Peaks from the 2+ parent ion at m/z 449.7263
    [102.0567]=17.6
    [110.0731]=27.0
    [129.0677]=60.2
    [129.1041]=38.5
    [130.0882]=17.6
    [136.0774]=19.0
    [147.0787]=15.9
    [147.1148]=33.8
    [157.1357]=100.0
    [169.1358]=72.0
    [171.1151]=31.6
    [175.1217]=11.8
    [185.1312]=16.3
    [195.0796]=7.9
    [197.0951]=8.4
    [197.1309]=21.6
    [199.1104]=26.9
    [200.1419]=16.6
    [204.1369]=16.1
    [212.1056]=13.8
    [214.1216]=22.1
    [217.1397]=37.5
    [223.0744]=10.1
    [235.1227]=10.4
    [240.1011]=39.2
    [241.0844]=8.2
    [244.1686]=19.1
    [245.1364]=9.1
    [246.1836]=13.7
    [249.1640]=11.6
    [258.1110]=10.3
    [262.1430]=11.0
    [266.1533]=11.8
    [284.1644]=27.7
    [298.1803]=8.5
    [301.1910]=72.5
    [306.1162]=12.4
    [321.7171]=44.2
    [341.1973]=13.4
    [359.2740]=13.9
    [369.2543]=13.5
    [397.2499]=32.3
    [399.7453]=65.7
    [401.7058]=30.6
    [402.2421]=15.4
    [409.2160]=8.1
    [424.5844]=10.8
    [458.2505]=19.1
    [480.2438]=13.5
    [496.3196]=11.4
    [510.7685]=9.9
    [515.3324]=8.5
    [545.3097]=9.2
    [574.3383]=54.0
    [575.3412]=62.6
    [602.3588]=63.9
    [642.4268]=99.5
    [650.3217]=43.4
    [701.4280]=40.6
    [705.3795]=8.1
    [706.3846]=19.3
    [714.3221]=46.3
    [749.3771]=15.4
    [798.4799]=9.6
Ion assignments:
147.1148 → y1+ +K
262.1430 → y2+ +D
409.2160 → y3+ +F
714.3221 → y6+ +SM[Oxidation]A
185.1312 → b2+ +AI
129.1041 → y1-H2O+
130.0882 → y1-NH3+
650.3217 → y6-CH4SO+
157.1357 → a2+
244.1686 → a3+
Candidates:
1. AISM[Oxidation]AFDK	tentative, 50%
2. ALSM[Oxidation]AFDK	tentative, 50%
I/L variants: identical fragment masses.
Neutral mass: 897.438 Da
Probably mixed in: TPVSITPGK (2+), giving b2+ 199.1104, y2+ 204.1369, b3+ 298.1803, y3+ 301.1910, y4+ 402.2421, y6+ 602.3588, y7+ 701.4280, y8+ 798.4799

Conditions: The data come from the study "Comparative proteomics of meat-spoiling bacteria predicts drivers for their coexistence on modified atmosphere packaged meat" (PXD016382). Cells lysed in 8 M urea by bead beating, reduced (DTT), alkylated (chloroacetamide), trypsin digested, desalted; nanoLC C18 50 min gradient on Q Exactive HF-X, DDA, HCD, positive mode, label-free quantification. Sample details: material: bacterial cells; medium: meat simulation medium; time: exponential growth phase. Enzyme used for proteolysis: trypsin. Note that the data were acquired on Q Exactive HF-X with HCD fragmentation.